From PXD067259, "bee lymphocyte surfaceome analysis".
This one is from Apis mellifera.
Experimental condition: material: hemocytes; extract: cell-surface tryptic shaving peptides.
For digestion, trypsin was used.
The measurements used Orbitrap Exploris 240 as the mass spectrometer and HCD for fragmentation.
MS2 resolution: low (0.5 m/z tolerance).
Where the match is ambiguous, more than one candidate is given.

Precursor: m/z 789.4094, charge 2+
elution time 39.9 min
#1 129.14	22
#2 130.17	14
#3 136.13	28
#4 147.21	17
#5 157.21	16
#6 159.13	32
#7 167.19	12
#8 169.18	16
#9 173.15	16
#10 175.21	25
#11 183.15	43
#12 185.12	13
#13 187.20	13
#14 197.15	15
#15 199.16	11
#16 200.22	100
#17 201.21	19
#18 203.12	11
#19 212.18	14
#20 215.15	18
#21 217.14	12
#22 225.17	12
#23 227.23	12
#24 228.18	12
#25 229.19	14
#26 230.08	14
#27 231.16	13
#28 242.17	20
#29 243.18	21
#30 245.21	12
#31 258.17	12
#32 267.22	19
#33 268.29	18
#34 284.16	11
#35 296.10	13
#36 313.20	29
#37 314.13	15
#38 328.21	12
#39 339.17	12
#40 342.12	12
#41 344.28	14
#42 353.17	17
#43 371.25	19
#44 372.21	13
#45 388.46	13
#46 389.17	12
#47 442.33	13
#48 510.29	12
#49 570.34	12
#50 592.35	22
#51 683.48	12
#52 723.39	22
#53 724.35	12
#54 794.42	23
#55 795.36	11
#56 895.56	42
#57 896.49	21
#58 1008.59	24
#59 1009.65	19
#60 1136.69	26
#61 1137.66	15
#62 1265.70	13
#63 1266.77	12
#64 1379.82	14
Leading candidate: AQLEQLTAMGFVNR 99%
PTMs: none
Monoisotopic mass: 1576.8032 Da
Explained intensity: 46%
Backbone bonds with an ion: 9 of 13
Protein: Ubiquilin-like protein (410054, A0A7M7GRK2)
Protein's organism: Apis mellifera
Observed mass: 1576.804 Da
Order not fixed by the main ion series: A1-Q2, G10-N13
Fragment assignments: 157.21 is y1-H2O, 175.21 is y1, 183.15 is b2-NH3, 200.22 is b2, 313.20 is b3, 371.25 is y3-NH3, 442.33 is b4, 570.34 is b5, 592.35 is y5, 683.48 is b6, 723.39 is y6, 724.35 is y6 iso1, 794.42 is y7, 795.36 is y7 iso1, 895.56 is y8, 896.49 is y8 iso1, 1008.59 is y9, 1009.65 is y9 iso1, 1136.69 is y10, 1137.66 is y10 iso1, 1265.70 is y11, 1266.77 is y11 iso1